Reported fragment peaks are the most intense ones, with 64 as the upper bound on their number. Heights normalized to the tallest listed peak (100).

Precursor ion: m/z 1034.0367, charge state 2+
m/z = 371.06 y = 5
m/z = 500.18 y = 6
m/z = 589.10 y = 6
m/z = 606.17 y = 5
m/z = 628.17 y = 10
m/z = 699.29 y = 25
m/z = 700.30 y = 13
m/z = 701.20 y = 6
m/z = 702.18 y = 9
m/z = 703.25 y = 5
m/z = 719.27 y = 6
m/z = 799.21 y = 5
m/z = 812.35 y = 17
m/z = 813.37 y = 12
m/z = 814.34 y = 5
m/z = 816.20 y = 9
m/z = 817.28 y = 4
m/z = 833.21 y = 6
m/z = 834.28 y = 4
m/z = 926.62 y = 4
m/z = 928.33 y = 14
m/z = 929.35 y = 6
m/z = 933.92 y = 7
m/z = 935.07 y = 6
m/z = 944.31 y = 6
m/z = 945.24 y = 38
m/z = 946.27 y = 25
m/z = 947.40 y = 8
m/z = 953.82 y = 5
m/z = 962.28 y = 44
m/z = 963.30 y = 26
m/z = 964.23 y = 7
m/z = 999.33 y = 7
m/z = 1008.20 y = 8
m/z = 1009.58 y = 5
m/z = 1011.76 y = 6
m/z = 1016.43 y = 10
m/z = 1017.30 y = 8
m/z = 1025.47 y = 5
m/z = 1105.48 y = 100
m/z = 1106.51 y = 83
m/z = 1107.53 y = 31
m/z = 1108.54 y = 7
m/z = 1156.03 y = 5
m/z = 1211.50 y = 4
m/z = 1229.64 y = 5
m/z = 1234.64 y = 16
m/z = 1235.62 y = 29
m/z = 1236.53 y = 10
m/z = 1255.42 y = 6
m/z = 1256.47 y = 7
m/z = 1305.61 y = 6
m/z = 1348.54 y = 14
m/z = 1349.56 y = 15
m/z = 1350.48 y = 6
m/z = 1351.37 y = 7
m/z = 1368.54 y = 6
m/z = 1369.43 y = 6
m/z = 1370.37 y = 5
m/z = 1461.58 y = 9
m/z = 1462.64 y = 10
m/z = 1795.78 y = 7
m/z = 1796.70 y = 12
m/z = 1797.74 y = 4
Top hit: SNWAFLNEPPVIAQEVPR
P(correct): 99%
Calculated mass: 2066.0585 Da
Mass error: +0.2 ppm
Intensity explained: 65%
Bond coverage: 9 of 17
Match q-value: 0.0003
Order not fixed by the main ion series: S1-F5, P9-V11, E15-V16, P17-R18
Peak annotations: 500.18 (y4), 628.17 (y5), 699.29 (y6), 812.35 (y7), 1105.48 (y10), 1234.64 (y11), 1348.54 (y12), 1461.58 (y13), 606.17 (b5), 719.27 (b6), 833.21 (b7), 962.28 (b8), 1255.42 (b11), 1368.54 (b12), 1795.78 (b16), 589.10 (b5-NH3), 702.18 (b6-NH3), 816.20 (b7-NH3), 944.31 (b8-H2O), 945.24 (b8-NH3), 700.30 (y6 isotope), 703.25 (b6-NH3 isotope), 817.28 (b7-NH3 isotope), 946.27 (b8-NH3 isotope), 963.30 (b8 isotope), 1106.51 (y10 isotope), 1349.56 (y12 isotope), 1369.43 (b12 isotope), 1462.64 (y13 isotope)

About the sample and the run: Untargeted LC-MS runs of samples labelled Opuntia (prickly pear cactus), in two groups coded E and EndoR that were acquired on different occasions. The sample was digested using trypsin. Fragmentation type: CID. Fragment m/z values are accurate only to about 0.5.